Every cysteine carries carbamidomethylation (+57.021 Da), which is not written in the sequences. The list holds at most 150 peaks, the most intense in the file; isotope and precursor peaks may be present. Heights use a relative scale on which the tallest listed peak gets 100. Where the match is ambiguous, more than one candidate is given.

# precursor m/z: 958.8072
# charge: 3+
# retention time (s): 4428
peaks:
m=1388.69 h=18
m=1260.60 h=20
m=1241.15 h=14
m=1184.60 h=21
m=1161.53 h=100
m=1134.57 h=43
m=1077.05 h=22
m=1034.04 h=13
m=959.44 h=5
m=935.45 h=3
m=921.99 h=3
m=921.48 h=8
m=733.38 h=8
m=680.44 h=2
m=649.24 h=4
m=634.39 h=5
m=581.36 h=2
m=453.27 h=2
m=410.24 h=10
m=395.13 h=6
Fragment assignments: 733.38: y5+ | 1161.53: y9+ | 1260.60: y10+ +V | 1388.69: y11+ +K | 1077.05: y18++ | 1134.57: y19++ +D | 395.13: b3+ +S[Phospho]LN | 410.24: b4-H3PO4+ | 453.27: int(PLLE)
Best hit: S[Phospho]LNLVDSPQPLLEKVPESDFQWPR, probable
Formula: C127H197N32O42P
Theoretical neutral mass: 2873.4001 Da
Share of listed intensity explained: 74%
Source protein: Phosphorylase b kinase regulatory subunit alpha, liver isoform (PHKA2, P46019)
Location: 729-752
Species: Homo sapiens
Neutral mass: 2873.400 Da

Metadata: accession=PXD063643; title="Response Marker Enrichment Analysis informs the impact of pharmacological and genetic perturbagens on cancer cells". The sample was obtained from Homo sapiens. Recorded for this sample: strain: HL-60; material: acute myeloid leukaemia cell line cells; health: acute myeloid leukaemia; treatment: cytarabine; dose: 2 µM; time: 2 h; extract: phosphopeptide enrichment (TiO2). The peptides come from proteins digested with trypsin. What were the spectra measured on? Q Exactive.